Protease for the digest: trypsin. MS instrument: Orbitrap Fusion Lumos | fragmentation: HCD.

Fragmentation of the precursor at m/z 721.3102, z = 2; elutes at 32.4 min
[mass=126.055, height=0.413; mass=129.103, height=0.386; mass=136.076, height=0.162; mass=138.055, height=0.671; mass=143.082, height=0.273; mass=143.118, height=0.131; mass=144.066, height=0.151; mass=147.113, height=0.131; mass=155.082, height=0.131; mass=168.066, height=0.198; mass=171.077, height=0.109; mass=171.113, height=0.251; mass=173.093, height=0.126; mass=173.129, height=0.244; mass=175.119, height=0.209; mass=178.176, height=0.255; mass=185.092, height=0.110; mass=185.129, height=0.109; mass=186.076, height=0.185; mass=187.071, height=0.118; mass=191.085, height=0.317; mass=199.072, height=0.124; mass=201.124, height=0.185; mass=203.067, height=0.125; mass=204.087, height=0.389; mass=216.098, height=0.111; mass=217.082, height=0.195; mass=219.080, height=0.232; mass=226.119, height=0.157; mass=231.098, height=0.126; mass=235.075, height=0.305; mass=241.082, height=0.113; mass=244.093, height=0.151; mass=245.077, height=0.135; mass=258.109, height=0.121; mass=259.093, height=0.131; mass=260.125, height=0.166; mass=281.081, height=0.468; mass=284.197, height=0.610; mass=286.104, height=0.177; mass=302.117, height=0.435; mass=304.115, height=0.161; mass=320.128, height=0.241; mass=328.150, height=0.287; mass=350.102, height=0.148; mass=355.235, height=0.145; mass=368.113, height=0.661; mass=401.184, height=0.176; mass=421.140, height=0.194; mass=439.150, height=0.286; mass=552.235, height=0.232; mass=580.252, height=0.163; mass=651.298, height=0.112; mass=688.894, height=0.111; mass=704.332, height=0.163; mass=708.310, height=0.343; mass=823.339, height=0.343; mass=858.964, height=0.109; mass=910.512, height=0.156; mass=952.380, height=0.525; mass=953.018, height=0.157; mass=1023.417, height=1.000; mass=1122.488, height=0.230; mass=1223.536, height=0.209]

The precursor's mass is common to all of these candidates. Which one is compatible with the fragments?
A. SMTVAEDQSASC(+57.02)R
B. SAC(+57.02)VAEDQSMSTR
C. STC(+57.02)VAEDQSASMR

A: SMTVAEDQSASC(+57.02)R. A count of matched b and y ions gives 10 for A, 1 for B and 1 for C.

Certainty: high, 99%
Ions assigned:
y1 175.119
a2 191.085
b2 219.080
b3-18 302.117
b3 320.128
b4-18 401.184
y5 580.252
y6 708.310
y7 823.339
y8 952.380
y9 1023.417
y10 1122.488
y11 1223.536